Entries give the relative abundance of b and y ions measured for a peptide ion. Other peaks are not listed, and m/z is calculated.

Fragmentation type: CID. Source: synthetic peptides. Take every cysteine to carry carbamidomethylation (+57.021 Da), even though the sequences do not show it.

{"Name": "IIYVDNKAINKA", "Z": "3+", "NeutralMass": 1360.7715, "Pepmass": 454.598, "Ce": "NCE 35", "m_z": [227.1754,379.7296,390.2387,423.7396,437.2431,445.2769,486.7773,489.3072,516.3140,568.3090,572.8217,604.3341,624.8510,636.8691], "I": [110,80,20,10,90,90,50,20,20,1000,30,60,130,60], "annotation": ["b(2)","y(7)(2+)","b(3)","b(7)(2+)","y(8)(2+)","y(4)","y(9)(2+)","b(4)","y(5)","y(10)(2+)","b(10)(2+)","b(5)","y(11)(2+)","b(11)(2+)"]}

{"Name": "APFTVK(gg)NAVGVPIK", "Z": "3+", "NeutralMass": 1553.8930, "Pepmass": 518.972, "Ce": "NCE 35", "m_z": [169.0972,228.6627,257.1734,306.7076,316.1656,342.2262,357.2496,379.7134,399.2476,417.2133,436.7349,456.3181,472.2534,513.3395,550.2984,569.8508,599.8326,612.4079,620.3746,648.3589,683.4450,693.9088,704.9010,742.4352,758.4196,797.4880,872.4625,943.4996], "I": [30,10,20,90,70,40,420,60,70,80,140,80,300,1000,30,70,50,740,160,20,230,260,50,60,110,80,20,40], "annotation": ["b(2)","y(4)(2+)","y(5)(2+)","y(6)(2+)","b(3)","y(7)(2+)","y(3)","b(6)(2+)","y(8)(2+)","b(4)","b(7)(2+)","y(4)","b(8)(2+)","y(5)","b(10)(2+)","y(10)(2+)","b(11)(2+)","y(6)","y(11)(2+)","b(12)(2+)","y(7)","y(12)(2+)","b(13)(2+)","y(13)(2+)","b(6)","y(8)","b(7)","b(8)"]}

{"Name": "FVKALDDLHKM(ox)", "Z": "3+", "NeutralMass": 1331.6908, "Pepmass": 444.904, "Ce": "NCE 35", "m_z": [166.0532,216.1072,247.1441,272.6492,294.1482,330.1627,337.6972,375.2391,387.6762,395.2107,431.2071,479.7368,520.2822,543.7842,544.2912,559.3602,584.3297,593.3184,659.3181,674.3872,774.3451,789.4141,887.4291,902.4982,958.4662], "I": [60,100,130,540,100,370,20,10,70,50,370,260,40,1000,680,40,170,180,50,160,30,250,10,20,20], "annotation": ["y(1)","y(3)(2+)","b(2)","y(4)(2+)","y(2)","y(5)(2+)","b(6)(2+)","b(3)","y(6)(2+)","b(7)(2+)","y(3)","y(8)(2+)","b(9)(2+)","y(9)(2+)","y(4)","b(5)","b(10)(2+)","y(10)(2+)","y(5)","b(6)","y(6)","b(7)","y(7)","b(8)","y(8)"]}

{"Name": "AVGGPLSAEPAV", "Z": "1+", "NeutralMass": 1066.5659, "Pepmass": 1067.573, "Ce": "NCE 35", "m_z": [415.2187,495.2926,573.2878,582.3246,653.3617,782.4043,783.4247,840.4462,879.4570,897.4677,950.4942], "I": [20,50,20,60,90,1000,130,70,70,200,340], "annotation": ["y(4)","b(6)","y(6)","b(7)","b(8)","b(9)","y(8)","y(9)","b(10)","y(10)","b(11)"]}

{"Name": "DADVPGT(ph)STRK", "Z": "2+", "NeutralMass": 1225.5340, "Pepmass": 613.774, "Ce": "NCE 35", "m_z": [187.0713,302.0983,303.2139,336.6574,365.1682,401.1667,404.2616,413.6946,463.2288,491.2936,498.2195,520.7422,540.7215,555.2409,556.2608,672.3076,729.3291,736.2549,826.3818,925.4503,1040.4772,1080.4358], "I": [80,550,70,10,120,190,30,490,440,100,30,120,20,110,300,10,200,10,1000,20,10,30], "annotation": ["b(2)","b(3)","y(2)","y(5)(2+)","y(6)(2+)","b(4)","y(3)","y(7)(2+)","y(8)(2+)","y(4)","b(5)","y(9)(2+)","b(10)(2+)","b(6)","y(10)(2+)","y(5)","y(6)","b(7)","y(7)","y(8)","y(9)","b(10)"]}

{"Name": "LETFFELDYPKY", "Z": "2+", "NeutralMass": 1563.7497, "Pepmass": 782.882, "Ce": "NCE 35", "m_z": [407.2289,464.2266,570.2922,611.2950,638.3184,661.8188,685.3192,692.3452,767.3610,798.4033,880.4451,927.4458,995.4720,1074.5143,1158.5354,1221.5826,1255.5881,1322.6304,1383.6831,1451.6730], "I": [20,40,730,20,110,30,410,30,60,540,230,620,630,1000,680,440,90,910,40,40], "annotation": ["y(3)","y(7)(2+)","y(4)","y(9)(2+)","b(5)","y(10)(2+)","y(5)","b(11)(2+)","b(6)","y(6)","b(7)","y(7)","b(8)","y(8)","b(9)","y(9)","b(10)","y(10)","b(11)","y(11)"]}

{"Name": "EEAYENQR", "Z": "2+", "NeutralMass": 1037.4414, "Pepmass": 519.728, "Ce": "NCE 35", "m_z": [175.1190,259.0925,303.1775,330.1296,355.1668,390.6854,417.2205,493.1929,546.2631,622.2355,709.3264,780.3635], "I": [40,60,120,30,150,270,560,50,1000,10,260,170], "annotation": ["y(1)","b(2)","y(2)","b(3)","y(5)(2+)","y(6)(2+)","y(3)","b(4)","y(4)","b(5)","y(5)","y(6)"]}

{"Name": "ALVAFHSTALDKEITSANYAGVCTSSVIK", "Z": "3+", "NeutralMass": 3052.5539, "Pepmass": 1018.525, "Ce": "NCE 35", "m_z": [355.2340,359.2653,397.7075,414.2242,446.2973,447.2417,449.7427,475.7524,502.3024,506.2847,511.2710,533.3293,563.7982,592.8026,627.8457,634.3770,639.3613,649.8241,685.3427,692.3670,726.3933,728.8586,748.9090,779.3825,794.4077,799.4329,827.4410,835.9246,842.9489,878.4674,893.4761,898.4781,900.4459,935.4889,950.4976,964.4933,1011.5622,1021.5347,1052.5391,1078.5488,1081.0498,1114.0674,1126.5891,1130.5841,1164.5912,1184.5980,1208.1072,1210.5994,1254.6841,1261.1232,1276.6367,1298.6409,1304.6393,1348.1553,1350.1709,1369.6780,1383.7267,1385.6895,1397.6895,1435.2236,1454.2314,1456.7101,1491.7657,1496.8108,1557.7577,1597.8584,1670.8418,1684.8905,1799.8844], "I": [30,30,30,40,50,40,20,20,50,10,40,70,40,50,90,70,110,30,50,210,120,90,160,40,500,200,160,20,130,230,230,300,140,350,1000,330,20,20,370,60,120,100,340,360,130,430,150,140,90,50,390,510,200,100,140,160,70,150,160,30,210,240,10,60,200,40,40,20,20], "annotation": ["b(4)","y(3)","y(7)(2+)","b(8)(2+)","y(4)","y(8)(2+)","b(9)(2+)","y(9)(2+)","b(5)","b(10)(2+)","y(10)(2+)","y(5)","b(11)(2+)","y(11)(2+)","b(12)(2+)","y(6)","b(6)","y(12)(2+)","y(13)(2+)","b(13)(2+)","b(7)","y(14)(2+)","b(14)(2+)","y(15)(2+)","y(7)","b(15)(2+)","b(8)","y(16)(2+)","b(16)(2+)","b(17)(2+)","y(8)","b(9)","y(17)(2+)","b(18)(2+)","y(9)","y(18)(2+)","b(10)","y(10)","b(20)(2+)","y(20)(2+)","b(21)(2+)","y(21)(2+)","b(11)","b(22)(2+)","y(22)(2+)","y(11)","y(23)(2+)","b(23)(2+)","b(12)","b(24)(2+)","y(24)(2+)","y(12)","b(25)(2+)","b(26)(2+)","y(25)(2+)","y(13)","b(13)","y(26)(2+)","b(27)(2+)","y(27)(2+)","b(28)(2+)","y(14)","y(28)(2+)","b(14)","y(15)","b(15)","y(16)","b(16)","y(17)"]}

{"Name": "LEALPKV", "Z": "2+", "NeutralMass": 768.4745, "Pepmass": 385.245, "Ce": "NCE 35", "m_z": [118.0863,243.1339,314.1711,326.7050,343.2340,427.2551,456.3181,527.3552,652.4028,656.3978], "I": [115,487,128,64,167,38,90,1000,38,64], "annotation": ["y(1)","b(2)","b(3)","b(6)(2+)","y(3)","b(4)","y(4)","y(5)","b(6)","y(6)"]}

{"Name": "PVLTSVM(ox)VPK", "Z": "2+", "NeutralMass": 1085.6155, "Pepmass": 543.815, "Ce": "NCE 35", "m_z": [197.1284,244.1656,295.1725,310.2125,338.6885,343.2340,389.2124,411.2602,445.7544,490.2694,495.2886,498.2922,589.3378,597.3607,676.3698,744.3961,777.4175,843.4645,890.5016,940.5172,989.5700], "I": [310,140,20,190,50,140,260,150,80,160,130,140,140,50,360,60,550,170,1000,60,70], "annotation": ["b(2)","y(2)","y(5)(2+)","b(3)","y(6)(2+)","y(3)","y(7)(2+)","b(4)","y(8)(2+)","y(4)","y(9)(2+)","b(5)","y(5)","b(6)","y(6)","b(7)","y(7)","b(8)","y(8)","b(9)","y(9)"]}

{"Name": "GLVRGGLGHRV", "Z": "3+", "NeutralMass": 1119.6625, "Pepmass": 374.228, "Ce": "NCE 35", "m_z": [171.1128,206.1268,234.6375,274.1874,291.1795,327.2083,355.7190,411.2463,426.2823,468.2677,475.7858,540.3253,653.4093,710.4308], "I": [40,50,120,20,20,10,60,70,120,170,1000,50,50,10], "annotation": ["b(2)","y(3)(2+)","y(4)(2+)","y(2)","y(5)(2+)","b(7)(2+)","b(8)(2+)","y(3)","b(4)","y(4)","y(9)(2+)","b(6)","b(7)","b(8)"]}

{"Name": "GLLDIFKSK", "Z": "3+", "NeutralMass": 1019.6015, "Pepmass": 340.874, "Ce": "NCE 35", "m_z": [171.1128,369.2133,425.7553], "I": [90,30,1000], "annotation": ["b(2)","y(6)(2+)","y(7)(2+)"]}